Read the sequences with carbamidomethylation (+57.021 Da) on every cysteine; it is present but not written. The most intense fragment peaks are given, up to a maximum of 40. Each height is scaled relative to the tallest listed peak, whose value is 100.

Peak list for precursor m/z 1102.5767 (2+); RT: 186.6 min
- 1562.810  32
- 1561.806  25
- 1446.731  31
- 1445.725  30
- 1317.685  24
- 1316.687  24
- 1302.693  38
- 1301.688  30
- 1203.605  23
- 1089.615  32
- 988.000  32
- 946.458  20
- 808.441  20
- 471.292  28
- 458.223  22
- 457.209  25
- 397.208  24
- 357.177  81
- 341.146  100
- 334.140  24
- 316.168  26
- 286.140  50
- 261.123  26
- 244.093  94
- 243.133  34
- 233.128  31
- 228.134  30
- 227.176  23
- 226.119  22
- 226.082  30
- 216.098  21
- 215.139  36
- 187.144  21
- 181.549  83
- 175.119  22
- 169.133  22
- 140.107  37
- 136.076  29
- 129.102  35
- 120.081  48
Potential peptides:
* VGEFSGANKEK(prop)LEATINELV (25%)
* VGEFSGANK(prop)EKLEATINELV (15%)
Labelled peaks, assuming the first: {"286.140": "b3", "120.081": "imm(F)", "129.102": "a2", "1446.731": "b13 isotope", "1445.725": "b13", "1317.685": "b12 isotope", "1316.687": "b12", "1203.605": "b11"}

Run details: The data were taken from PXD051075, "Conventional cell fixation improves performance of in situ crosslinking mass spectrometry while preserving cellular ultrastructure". The study covers Escherichia coli and Homo sapiens. The study tests whether pre-fixing cells with 4% formaldehyde, optionally followed by Triton X-100 permeabilization, preserves cell structure and improves in situ protein labeling and crosslinking for crosslinking mass spectrometry. These runs are monovalent NHS-ester labeling experiments in A549 lung carcinoma cells, comparing live cells with formaldehyde-fixed and fixed plus permeabilized cells, to measure the percent of the proteome labeled. The sample: strain: A549; material: cells; treatment: no fixation; dose: 1 mM labeling reagent; time: 30 min labeling; medium: Ham's F-12K with 10% FBS. Proteolysis was carried out with trypsin. The instrument in this experiment was Orbitrap Eclipse; ions were fragmented by HCD.